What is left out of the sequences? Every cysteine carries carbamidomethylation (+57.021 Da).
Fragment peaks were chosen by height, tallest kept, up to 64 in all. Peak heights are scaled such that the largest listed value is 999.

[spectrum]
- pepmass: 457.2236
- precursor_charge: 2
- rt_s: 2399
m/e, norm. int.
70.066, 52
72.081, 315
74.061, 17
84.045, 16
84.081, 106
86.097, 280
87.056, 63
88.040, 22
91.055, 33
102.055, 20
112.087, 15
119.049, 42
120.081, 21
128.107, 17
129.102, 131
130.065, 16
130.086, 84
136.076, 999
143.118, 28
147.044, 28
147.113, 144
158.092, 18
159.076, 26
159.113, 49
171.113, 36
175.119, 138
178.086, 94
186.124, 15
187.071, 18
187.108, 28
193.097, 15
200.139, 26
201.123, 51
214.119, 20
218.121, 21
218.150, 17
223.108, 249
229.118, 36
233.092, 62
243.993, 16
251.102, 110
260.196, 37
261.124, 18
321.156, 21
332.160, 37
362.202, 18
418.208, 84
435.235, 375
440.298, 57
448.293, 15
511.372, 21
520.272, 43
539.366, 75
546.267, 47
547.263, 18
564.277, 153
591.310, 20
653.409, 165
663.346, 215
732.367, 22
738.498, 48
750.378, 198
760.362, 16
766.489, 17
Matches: {"YSVEPYR": "99%"}
Elemental formula: C42H60N10O13 | Calculated mass: 912.4341 Da | Share of listed intensity explained: 64% | Backbone bonds with an ion: 5 of 6 | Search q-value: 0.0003 | Measured neutral mass: 912.433 Da | Stretches of unproven order: P5-Y6
Identified fragments: 70.066: P immonium, 72.081: V immonium, 84.045: E-H2O immonium, 102.055: E immonium, 112.087: R-NH3 immonium, 136.076: Y immonium, 158.092: y1-NH3, 159.113: int. SV-CO, 175.119: y1, 187.108: int. SV, 201.123: int. VE-CO, 223.108: a2, 229.118: int. VE, 233.092: b2-H2O, 251.102: b2, 261.124: int. PY, 321.156: y2-NH3, 332.160: b3-H2O, 418.208: y3-NH3, 435.235: y3, 546.267: y4-H2O, 564.277: y4, 663.346: y5, 732.367: y6-H2O, 750.378: y6

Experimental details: The sample derives from Segatella baroniae B14. Sample details: strain: B14; material: cells; medium: M2-B. Protein digestion was performed with trypsin. For these measurements the instrument was Q Exactive HF and fragmentation was done by HCD.